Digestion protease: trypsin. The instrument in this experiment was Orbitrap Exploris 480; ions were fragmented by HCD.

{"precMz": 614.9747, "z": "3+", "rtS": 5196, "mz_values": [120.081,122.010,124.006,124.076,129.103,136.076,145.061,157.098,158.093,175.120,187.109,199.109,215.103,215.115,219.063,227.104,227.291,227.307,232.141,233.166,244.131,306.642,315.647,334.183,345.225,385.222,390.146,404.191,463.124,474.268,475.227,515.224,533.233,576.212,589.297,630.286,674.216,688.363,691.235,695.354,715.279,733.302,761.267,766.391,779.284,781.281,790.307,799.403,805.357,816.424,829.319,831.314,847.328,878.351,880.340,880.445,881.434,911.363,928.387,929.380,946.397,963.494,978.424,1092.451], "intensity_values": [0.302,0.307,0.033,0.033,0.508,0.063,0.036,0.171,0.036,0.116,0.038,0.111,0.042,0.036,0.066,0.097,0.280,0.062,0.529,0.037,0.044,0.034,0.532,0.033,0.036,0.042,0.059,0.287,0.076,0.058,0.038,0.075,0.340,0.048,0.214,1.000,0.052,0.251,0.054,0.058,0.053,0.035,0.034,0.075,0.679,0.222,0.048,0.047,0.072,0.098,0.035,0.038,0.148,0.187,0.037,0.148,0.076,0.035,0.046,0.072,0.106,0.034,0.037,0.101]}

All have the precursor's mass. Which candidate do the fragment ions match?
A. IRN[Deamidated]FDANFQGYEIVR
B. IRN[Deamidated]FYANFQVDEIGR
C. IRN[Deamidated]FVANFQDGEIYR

IRN[Deamidated]FYANFQVDEIGR (B).

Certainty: 0.95
Peak assignments:
120.081 → imm. F
136.076 → imm. Y
158.093 → y1-NH3+
175.120 → y1+
215.115 → y2-NH3+
232.141 → y2+
345.225 → y3+
385.222 → b3+
474.268 → y4+
589.297 → y5+
688.363 → y6+
695.354 → b5+
766.391 → b6+
799.403 → y7-NH3+
816.424 → y7+
963.494 → y8+